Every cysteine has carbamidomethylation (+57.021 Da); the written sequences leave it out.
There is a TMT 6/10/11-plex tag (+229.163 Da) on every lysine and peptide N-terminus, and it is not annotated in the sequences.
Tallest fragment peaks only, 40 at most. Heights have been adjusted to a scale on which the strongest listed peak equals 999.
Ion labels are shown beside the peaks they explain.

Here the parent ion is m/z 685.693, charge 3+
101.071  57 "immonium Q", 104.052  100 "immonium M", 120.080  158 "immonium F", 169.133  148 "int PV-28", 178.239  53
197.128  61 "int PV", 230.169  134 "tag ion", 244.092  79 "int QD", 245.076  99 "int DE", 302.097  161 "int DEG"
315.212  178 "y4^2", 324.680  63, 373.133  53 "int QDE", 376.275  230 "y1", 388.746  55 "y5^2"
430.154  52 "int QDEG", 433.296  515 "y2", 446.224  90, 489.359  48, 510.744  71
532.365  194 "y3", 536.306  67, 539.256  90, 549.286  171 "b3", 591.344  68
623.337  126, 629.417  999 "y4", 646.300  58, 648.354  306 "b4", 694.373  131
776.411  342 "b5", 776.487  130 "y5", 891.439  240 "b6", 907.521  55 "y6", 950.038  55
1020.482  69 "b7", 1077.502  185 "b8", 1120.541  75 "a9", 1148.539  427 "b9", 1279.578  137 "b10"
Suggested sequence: DGFVQDEGAMFPVGK
Confidence in the match: 99%
Formula: C87[13C]8H145N19[15N]2O27S
Theoretical neutral mass: 2054.0549 Da
Intensity explained: 85%

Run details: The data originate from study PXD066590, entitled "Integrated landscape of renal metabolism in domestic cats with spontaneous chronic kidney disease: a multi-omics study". Organism(s): Felis catus. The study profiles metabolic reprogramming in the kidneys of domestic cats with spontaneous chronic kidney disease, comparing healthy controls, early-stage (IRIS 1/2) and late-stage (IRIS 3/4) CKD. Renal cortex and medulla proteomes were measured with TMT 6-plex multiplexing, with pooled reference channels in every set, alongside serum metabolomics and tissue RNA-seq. Experimental condition: material: kidney cortex. Proteolytic enzyme: trypsin. The instrument used was Orbitrap Fusion Lumos.